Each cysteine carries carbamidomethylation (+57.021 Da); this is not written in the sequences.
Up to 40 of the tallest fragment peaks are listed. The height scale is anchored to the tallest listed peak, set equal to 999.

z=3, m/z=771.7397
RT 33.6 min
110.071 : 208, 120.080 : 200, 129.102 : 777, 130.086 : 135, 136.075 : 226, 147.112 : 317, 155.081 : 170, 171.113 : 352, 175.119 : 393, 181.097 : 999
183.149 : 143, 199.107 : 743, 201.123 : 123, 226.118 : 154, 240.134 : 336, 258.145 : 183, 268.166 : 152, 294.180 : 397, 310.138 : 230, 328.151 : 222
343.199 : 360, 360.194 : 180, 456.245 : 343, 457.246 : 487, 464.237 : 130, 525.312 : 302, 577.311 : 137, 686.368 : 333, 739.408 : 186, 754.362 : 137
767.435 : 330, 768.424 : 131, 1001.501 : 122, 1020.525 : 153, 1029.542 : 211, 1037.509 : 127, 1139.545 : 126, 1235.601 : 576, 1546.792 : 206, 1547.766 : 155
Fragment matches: [(129.10, "y1-18"), (130.09, "y1-17"), (147.11, "y1"), (171.11, "a2"), (181.10, "b2-18"), (199.11, "b2"), (201.12, "int(IS)"), (258.15, "y2-18"), (294.18, "b3-18"), (310.14, "int(PTE-18)"), (328.15, "int(PTE)"), (456.25, "int(PTEK)"), (464.24, "y4"), (577.31, "y5"), (767.44, "b7"), (1001.50, "y18(2+)"), (1037.51, "y9"), (1235.60, "y11"), (1546.79, "y14")]
Hits:
  PTIPTEKPTIPTEETTISTEK, very likely
Modifications: none | Molecular formula: C101H169N23O38 | Precursor error: -1.1 ppm | Share of listed intensity explained: 58% | Residues whose order the peaks leave open: P1-T2, P4-K7, P8-I10, P11-T12, E13-T16, S18-E20

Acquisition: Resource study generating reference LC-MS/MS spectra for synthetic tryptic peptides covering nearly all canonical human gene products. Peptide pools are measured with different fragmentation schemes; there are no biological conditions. Recorded for this sample: run type: standard. The technique used to fragment the peptides was HCD. Origin: chemical peptide synthesis.